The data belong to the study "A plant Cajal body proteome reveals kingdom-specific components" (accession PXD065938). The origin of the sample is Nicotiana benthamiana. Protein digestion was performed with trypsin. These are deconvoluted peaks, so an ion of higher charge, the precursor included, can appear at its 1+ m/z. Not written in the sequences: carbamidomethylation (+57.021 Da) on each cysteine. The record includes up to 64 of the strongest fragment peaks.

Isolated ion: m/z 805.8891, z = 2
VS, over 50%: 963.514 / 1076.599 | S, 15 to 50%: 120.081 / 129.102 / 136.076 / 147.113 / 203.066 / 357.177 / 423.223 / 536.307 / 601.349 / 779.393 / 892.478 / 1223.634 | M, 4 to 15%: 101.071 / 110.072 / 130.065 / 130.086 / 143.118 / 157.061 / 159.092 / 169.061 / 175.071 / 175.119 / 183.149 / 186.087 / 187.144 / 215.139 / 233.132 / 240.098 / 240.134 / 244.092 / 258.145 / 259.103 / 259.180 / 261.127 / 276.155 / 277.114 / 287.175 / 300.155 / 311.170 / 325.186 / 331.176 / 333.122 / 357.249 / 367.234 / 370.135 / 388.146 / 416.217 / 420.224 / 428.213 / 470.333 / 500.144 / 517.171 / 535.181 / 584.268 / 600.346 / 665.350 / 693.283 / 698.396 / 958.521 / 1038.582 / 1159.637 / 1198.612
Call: SN(+0.98)GQM(+15.99)LAINEIFEK - highly likely
PTMs: deamidation on N2 and oxidation on M5 | Monoisotopic mass: 1609.7658 Da | Mass error: -1.3 ppm | Cleavages seen: 11 of 13 | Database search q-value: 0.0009 | Precursor neutral mass: 1609.764 Da
Annotated peaks:
y1+	147.113
y2+	276.155
y3+	423.223
y4+	536.307
y5+	665.350
y6+	779.393
y7+	892.478
y8+	963.514
y9+	1076.599
y10+	1223.634
b2+	203.066
b4+	388.146
b5+	535.181
y1-H2O+	129.102
y1-NH3+	130.086
y2-H2O+	258.145
y10-CH4SO+	1159.637
b4-H2O+	370.135
b5-H2O+	517.171
b6-CH4SO+	584.268
a2+	175.071
internal GQ	186.087
internal M(+15.99)L-CO	233.132
internal NE	244.092
internal M(+15.99)L	261.127
internal GQM(+15.99)	333.122
internal INE	357.177
internal AINE	428.213
Q immonium	101.071
F immonium	120.081